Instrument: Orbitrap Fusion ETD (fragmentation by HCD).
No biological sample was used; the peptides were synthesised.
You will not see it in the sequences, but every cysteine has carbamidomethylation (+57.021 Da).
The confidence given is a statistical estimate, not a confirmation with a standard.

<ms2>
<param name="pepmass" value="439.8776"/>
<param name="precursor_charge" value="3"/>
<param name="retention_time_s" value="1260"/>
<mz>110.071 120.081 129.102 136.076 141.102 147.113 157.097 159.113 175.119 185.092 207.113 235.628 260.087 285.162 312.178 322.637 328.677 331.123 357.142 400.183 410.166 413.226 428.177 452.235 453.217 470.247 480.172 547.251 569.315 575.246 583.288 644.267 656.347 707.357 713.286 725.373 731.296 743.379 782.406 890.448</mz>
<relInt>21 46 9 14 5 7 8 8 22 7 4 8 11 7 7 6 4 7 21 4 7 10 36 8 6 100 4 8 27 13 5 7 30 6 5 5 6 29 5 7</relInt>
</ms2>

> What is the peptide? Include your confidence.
{"PSGDAFSSVGTHR": "99%"}

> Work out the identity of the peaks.
  110.07 imm H
  120.08 imm F
  157.10 a2+
  175.12 y1+
  185.09 b2+
  207.11 y3++
  235.63 y4++
  260.09 internal-SGD
  285.16 y5++
  312.18 y2+
  328.68 y6++
  331.12 internal-SGDA
  357.14 b4+
  400.18 a5+
  410.17 b5-H2O+
  413.23 y3+
  428.18 b5+
  452.24 y4-H2O+
  453.22 y4-NH3+
  470.25 y4+
  547.25 a6+
  569.32 y5+
  575.25 b6+
  644.27 b7-H2O+
  656.35 y6+
  725.37 y7-H2O+
  731.30 b8-H2O+
  743.38 y7+
  890.45 y8+

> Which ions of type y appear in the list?
y1, y2, y3, y4, y5, y6, y7 and y8.

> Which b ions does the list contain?
b2, b4, b5 and b6.

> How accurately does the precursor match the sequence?
A theoretical m/z of 439.8776 puts the error at 0.0 ppm.

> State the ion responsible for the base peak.
The peak at m/z 470.247 belongs to y4+, i.e. the last 4 residues (GTHR), charge 1+.